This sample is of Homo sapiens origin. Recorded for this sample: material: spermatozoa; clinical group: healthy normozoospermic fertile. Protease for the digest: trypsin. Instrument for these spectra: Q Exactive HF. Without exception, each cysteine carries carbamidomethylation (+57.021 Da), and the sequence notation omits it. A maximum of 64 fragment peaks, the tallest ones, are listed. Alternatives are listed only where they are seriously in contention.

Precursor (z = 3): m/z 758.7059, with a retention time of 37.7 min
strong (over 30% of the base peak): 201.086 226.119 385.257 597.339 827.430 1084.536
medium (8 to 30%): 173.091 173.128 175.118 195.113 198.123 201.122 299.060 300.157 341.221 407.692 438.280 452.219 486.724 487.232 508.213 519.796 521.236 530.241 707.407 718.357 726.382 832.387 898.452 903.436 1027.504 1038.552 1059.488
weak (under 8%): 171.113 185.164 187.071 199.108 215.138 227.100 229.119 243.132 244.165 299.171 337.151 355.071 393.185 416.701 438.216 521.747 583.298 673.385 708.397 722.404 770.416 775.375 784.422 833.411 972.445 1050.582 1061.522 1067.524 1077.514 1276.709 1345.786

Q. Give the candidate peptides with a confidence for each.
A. TGPHDPLGGASSLGEATEPDPLR (very high)

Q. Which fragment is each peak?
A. 385.257 = y3, 597.339 = y5, 1084.536 = y10, 827.430 = y7, 201.086 = int(EA), 898.452 = y8, 508.213 = b5, 903.436 = b10, 832.387 = b9, 726.382 = y6, 1059.488 = b12-H2O, 175.118 = y1, 452.219 = b10²⁺, 718.357 = b7, 486.724 = b11-H2O²⁺, 300.157 = int(LGE), 1027.504 = y9, 201.122 = int(SL), 173.091 = int(AT), 173.128 = int(SL-CO), 407.692 = b9-H2O²⁺, 530.241 = b12-H2O²⁺, 1077.514 = b12, 187.071 = int(GE), 972.445 = b11-H2O, 416.701 = b9²⁺, 171.113 = int(LG), 775.375 = b8, 393.185 = b4, 299.171 = y5²⁺

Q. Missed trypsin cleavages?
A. No.

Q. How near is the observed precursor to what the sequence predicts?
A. Compared with the calculated m/z (758.7047), the error amounts to +1.5 ppm.

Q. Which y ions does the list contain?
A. y1, y3, y5, y6, y7, y8, y9 and y10.

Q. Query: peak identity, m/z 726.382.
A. It is y6 at m/z 726.382: the last 6 residues (EPDPLR), charge 1+.